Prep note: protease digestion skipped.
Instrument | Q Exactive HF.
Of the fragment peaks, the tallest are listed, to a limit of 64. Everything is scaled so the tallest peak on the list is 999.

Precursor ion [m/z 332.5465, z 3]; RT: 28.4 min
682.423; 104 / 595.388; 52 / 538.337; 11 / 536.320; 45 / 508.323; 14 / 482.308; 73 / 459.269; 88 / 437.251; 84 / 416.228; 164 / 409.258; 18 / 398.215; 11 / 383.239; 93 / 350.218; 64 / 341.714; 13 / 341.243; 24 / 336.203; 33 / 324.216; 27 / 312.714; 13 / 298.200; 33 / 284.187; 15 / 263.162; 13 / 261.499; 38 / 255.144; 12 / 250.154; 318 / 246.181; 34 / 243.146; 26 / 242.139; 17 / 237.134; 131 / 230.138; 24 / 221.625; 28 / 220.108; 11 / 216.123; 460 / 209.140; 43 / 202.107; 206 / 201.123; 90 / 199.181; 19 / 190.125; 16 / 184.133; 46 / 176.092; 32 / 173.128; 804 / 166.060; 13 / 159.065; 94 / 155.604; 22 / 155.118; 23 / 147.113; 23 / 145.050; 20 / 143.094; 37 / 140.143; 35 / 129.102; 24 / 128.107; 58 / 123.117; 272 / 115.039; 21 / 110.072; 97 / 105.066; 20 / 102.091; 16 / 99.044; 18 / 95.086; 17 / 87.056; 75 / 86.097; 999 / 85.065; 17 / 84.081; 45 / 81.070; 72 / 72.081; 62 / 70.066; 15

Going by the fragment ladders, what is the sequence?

The precursor, m/z 332.5465 with charge state 3+, has neutral mass 994.618 Da.

We read the y series from the C-terminus, starting from water plus a proton (19.018):
y1 147.113: +128.095 = K
y2 246.181: +99.068 = V
y3 383.239: +137.058 = H
y4 482.308: +99.069 = V
y5 595.388: +113.080 = L/I
y6 682.423: +87.035 = S
Remainder from the last y ion to MH+: 313.20 = residues left unassigned

Putting the steps together: {313.20}SLVHVK. This is not a full sequence. I and L are not distinguished.

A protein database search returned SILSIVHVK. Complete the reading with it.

313.20 Da is SIL, whose residues add up to 313.200.
The whole peptide comes to 994.618 Da, against 994.618 measured.

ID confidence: secure
Fragment ions:
72.081: Imm-V
84.081: Imm-K-17
86.097: Imm-L/I
110.072: Imm-H
129.102: y1-18
147.113: y1
173.128: a2
201.123: b2
209.140: internal-VH-28
237.134: internal-VH
246.181: y2
298.200: y5^2
336.203: internal-VHV
341.714: y6^2
350.218: internal-IVH
383.239: y3
437.251: internal-SIVH
482.308: y4
595.388: y5
682.423: y6